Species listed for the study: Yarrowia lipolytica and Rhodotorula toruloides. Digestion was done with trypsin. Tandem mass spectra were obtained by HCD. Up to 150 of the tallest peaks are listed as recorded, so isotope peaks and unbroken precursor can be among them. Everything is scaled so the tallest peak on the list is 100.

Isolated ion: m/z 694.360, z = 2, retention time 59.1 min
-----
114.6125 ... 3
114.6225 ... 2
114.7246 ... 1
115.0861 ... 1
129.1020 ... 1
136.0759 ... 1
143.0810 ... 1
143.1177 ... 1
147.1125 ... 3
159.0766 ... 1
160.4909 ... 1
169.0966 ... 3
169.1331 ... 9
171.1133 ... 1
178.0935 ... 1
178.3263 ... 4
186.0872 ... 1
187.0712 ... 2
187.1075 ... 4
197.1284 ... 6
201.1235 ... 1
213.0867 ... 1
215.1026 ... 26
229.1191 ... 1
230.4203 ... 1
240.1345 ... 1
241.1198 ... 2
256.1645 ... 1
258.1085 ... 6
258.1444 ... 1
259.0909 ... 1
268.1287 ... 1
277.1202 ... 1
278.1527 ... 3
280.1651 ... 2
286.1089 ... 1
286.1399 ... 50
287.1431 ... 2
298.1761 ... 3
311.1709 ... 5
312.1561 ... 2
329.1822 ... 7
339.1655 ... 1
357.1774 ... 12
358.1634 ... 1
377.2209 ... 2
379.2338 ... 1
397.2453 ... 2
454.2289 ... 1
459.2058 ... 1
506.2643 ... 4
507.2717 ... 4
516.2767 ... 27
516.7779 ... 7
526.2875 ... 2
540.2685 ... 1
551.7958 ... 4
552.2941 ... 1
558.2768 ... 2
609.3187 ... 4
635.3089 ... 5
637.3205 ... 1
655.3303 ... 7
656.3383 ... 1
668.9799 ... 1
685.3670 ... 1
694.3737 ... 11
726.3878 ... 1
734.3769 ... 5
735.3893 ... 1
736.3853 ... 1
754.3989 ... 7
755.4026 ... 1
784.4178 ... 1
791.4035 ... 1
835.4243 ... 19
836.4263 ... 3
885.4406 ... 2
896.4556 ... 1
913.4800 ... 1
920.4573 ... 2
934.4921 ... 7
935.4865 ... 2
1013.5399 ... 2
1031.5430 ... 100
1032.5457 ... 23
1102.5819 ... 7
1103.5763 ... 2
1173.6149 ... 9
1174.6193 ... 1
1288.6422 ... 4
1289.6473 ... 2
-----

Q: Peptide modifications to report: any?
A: None to report.

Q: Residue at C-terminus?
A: Lysine, written K.

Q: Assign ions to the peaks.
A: 147.1125: y1, 278.1527: y2, 377.2209: y3, 506.2643: y4, 635.3089: y5, 734.3769: y6, 835.4243: y7, 934.4921: y8, 1031.5430: y9, 516.2767: y9++, 1102.5819: y10, 551.7958: y10++, 1173.6149: y11, 1288.6422: y12, 215.1026: b2, 286.1399: b3, 357.1774: b4, 454.2289: b5, 129.1020: y1-H2O, 1013.5399: y9-H2O, 268.1287: b3-H2O, 339.1655: b4-H2O, 187.1075: a2, 258.1444: a3, 329.1822: a4, 115.0861: internal-AA-CO, 143.0810: internal-AA, 159.0766: internal-DA-CO, 169.0966: internal-AP, 169.1331: internal-PV-CO, 187.0712: internal-DA, 197.1284: internal-PV, 201.1235: internal-VT, 229.1191: internal-VE, 240.1345: internal-AAP, 258.1085: internal-DAA, 259.0909: internal-EE, 280.1651: internal-PVT-H2O, 298.1761: internal-PVT, 358.1634: internal-VEE, 397.2453: internal-PVTV, 459.2058: internal-TVEE, 526.2875: internal-PVTVE, 655.3303: internal-PVTVEE, 287.1431: b3 13C, 516.7779: y9++ 13C, 552.2941: y10++ 13C, 656.3383: internal-PVTVEE 13C, 836.4263: y7 13C, 1032.5457: y9 13C, 1103.5763: y10 13C, 1174.6193: y11 13C, 1289.6473: y12 13C

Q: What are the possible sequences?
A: VDAAPVTVEEVMK (0.99)

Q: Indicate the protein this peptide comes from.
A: S-methyl-5'-thioadenosine phosphorylase (Rt10032_c26g6787, A0A511KQW9, Rhodotorula toruloides), residues 259 to 271 (not unique: other genes encoding it, 3).